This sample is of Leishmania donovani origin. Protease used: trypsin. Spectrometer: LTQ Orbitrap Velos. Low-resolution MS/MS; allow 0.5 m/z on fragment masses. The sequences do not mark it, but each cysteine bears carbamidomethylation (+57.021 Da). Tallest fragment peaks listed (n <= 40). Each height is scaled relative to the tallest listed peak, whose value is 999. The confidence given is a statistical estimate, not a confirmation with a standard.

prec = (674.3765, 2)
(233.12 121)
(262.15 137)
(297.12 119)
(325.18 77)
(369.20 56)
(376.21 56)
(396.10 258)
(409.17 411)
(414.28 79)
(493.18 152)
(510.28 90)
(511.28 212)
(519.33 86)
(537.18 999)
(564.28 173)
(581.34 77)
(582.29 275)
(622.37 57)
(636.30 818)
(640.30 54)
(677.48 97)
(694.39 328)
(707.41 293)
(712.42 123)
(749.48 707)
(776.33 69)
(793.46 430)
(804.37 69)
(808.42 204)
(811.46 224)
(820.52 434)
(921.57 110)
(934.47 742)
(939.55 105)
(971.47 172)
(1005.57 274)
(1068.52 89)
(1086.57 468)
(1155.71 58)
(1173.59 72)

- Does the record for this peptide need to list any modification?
  No, none.

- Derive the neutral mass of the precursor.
  1346.738 Da, obtained as 2 × (m/z − 1.00728).

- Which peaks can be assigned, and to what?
  - y2 +SR, 262.15
- y3 +F, 409.17
- y4 +Q, 537.18
- y5 +V, 636.30
- y6 +L, 749.48
- y7 +A, 820.52
- y8 +N, 934.47
- y9 +A, 1005.57
- b5, 414.28
- b8 +NAL, 712.42
- b9 +V, 811.46
- b10 +Q, 939.55
- b11 +F, 1086.57
- b12 +S, 1173.59
- y4-H2O, 519.33
- b4-H2O, 325.18
- b5-H2O, 396.10
- b6-H2O, 510.28
- b6-NH3, 511.28
- b7-H2O, 581.34
- b7-NH3, 582.29
- b8-H2O, 694.39
- b9-H2O, 793.46
- b10-H2O, 921.57
- b11-H2O, 1068.52
- b12-H2O, 1155.71

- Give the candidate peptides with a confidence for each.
  AGTLANALVQFSR
Confidence in the match: 99%

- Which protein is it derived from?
  Cytoskeleton-associated protein CAP5.5, putative (LdCL_310009600, A0A3S7X470), residues 401 to 413 (other genes whose proteins hold it: 2).

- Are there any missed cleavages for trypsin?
  No missed cleavages.